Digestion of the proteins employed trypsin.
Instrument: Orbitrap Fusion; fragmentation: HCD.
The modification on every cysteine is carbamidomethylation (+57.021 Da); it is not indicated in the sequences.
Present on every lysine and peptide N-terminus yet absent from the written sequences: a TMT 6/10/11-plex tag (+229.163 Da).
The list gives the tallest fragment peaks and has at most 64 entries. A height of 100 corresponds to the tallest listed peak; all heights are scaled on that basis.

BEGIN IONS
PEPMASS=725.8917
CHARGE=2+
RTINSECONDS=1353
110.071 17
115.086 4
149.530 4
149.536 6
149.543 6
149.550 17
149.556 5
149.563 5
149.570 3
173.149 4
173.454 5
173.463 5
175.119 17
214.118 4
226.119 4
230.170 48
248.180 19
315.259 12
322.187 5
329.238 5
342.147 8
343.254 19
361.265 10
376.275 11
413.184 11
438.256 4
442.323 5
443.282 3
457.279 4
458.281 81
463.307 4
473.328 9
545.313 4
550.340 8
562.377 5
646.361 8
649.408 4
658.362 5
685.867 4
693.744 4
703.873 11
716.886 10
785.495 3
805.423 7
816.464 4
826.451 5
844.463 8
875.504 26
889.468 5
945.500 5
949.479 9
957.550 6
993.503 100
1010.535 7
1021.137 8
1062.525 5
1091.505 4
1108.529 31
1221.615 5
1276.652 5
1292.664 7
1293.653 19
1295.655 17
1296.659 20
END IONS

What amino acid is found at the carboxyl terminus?
Arginine (R).

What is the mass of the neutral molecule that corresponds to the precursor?
First m/z − 1.00728, then × 2: 1449.769 Da.

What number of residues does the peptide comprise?
Its length is 11 residues.

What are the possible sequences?
LN[Deamidated]STPTITSMR
Conf.: secure
Alternative assignments: none in contention

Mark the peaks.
{"y9": 993.503, "b2": 458.281, "cleaved tag": 230.170, "y10": 1108.529, "b1": 343.254, "y1": 175.119, "a1": 315.259, "p-H2O++": 716.886, "b4": 646.361, "b6": 844.463, "y7": 805.423, "b7": 957.550, "b6-H2O": 826.451, "y10-NH3": 1091.505, "b3": 545.313, "a6": 816.464}

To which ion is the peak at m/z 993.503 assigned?
Peak at m/z 993.503, assigned y9: the last 9 residues (STPTITSMR), charge 1+.

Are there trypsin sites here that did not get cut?
None present.

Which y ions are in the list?
y1, y7, y9 and y10.

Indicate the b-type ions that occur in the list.
b1, b2, b3, b4, b6 and b7.